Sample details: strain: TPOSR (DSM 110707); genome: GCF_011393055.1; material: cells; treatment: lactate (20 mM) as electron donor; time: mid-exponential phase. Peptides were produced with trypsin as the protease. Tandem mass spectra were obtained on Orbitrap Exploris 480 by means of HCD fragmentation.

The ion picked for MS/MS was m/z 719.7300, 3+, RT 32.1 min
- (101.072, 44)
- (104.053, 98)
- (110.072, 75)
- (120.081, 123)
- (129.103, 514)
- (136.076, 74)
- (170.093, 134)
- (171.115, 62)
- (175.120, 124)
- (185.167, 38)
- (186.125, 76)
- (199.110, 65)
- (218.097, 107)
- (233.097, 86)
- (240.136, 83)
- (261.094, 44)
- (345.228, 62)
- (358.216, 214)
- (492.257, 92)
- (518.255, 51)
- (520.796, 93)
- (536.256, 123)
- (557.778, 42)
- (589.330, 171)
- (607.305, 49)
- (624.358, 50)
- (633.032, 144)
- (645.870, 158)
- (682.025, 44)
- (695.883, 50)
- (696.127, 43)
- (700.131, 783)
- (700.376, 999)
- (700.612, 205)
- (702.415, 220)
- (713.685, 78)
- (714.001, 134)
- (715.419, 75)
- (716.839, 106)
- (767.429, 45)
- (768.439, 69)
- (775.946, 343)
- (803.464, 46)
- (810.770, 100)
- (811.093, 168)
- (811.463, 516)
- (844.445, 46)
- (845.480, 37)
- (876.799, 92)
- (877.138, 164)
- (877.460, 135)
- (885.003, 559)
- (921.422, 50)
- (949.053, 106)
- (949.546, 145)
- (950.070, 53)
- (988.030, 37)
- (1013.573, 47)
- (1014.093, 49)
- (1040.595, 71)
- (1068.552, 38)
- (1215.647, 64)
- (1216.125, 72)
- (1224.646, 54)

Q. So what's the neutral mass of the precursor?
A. Applying (m/z − 1.00728) × 3 yields 2156.168 Da.

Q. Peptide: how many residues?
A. Number of residues: 18.

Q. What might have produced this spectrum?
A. MEKFAFIIHPLDVRDVAR
Est. probability: 0.99

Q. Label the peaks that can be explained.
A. 104.053: immonium M | 110.072: immonium H | 120.081: immonium F | 175.120: y1 | 233.097: a2 | 261.094: b2 | 345.228: y3 | 358.216: y6^2 | 518.255: b4-H2O | 520.796: y9^2 | 536.256: b4 | 589.330: y10^2 | 607.305: b5 | 633.032: y16^3 | 645.870: y11^2 | 702.415: y12^2 | 715.419: y6 | 767.429: y13-NH3^2 | 775.946: y13^2 | 811.463: y14^2 | 885.003: y15^2 | 949.053: y16^2 | 1013.573: y17^2 | 1040.595: y9